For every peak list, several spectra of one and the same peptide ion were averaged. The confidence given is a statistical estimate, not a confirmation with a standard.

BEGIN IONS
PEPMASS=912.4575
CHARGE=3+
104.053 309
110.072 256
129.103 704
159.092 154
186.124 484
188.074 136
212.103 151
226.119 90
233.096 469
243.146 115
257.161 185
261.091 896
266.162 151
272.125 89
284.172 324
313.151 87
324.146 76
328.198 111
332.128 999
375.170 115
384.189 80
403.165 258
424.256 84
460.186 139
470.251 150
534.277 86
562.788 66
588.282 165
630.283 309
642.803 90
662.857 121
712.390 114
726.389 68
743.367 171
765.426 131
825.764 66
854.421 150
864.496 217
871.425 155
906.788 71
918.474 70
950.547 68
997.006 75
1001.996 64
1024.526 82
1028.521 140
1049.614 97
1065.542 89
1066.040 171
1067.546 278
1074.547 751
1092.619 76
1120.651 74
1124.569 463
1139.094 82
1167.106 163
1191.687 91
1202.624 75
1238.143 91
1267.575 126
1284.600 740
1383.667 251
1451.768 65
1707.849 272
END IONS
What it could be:
1. MEAAGKPTNKPNLVC(+57.02)GPVQIC(+57.02)WHK 99%
Mods: carbamidomethylation on C15 and carbamidomethylation on C21
Formula: C119H191N35O33S3
Intensity explained: 88%
Bonds covered: 16 of 23
Order not fixed by the main ion series: M1-E2, P7-N9, P11-L13, P17-V18, H23-K24
Ions assigned: 104.053 imm(M); 110.072 imm(H); 129.103 y1-H2O; 159.092 imm(W); 186.124 GK internal; 212.103 PN internal; 233.096 a2; 243.146 NK internal; 257.161 AGK internal; 261.091 b2; 266.162 y2-H2O; 272.125 EAA internal; 284.172 y2; 313.151 PTN internal; 324.146 WH internal; 328.198 AAGK internal; 332.128 b3; 375.170 a4; 403.165 b4; 424.256 PNLV internal; 460.186 b5; 470.251 y3; 534.277 y8^2; 562.788 y9^2; 588.282 b6; 630.283 y4; 642.803 y10^2; 726.389 b14^2; 743.367 y5; 825.764 y22^3; 854.421 y14^2; 871.425 y6; 906.788 parent-NH3^3; 918.474 y15^2; 997.006 b19^2; 1028.521 b10; 1065.542 y18-H2O^2; 1066.040 y18-NH3^2; 1067.546 y8; 1074.547 y18^2; 1124.569 y9; 1167.106 y20^2; 1202.624 y21^2; 1238.143 y22^2; 1267.575 y10-NH3; 1284.600 y10; 1383.667 y11; 1451.768 b14; 1707.849 y14

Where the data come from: The sample material stems from Escherichia coli. Fragmented using HCD.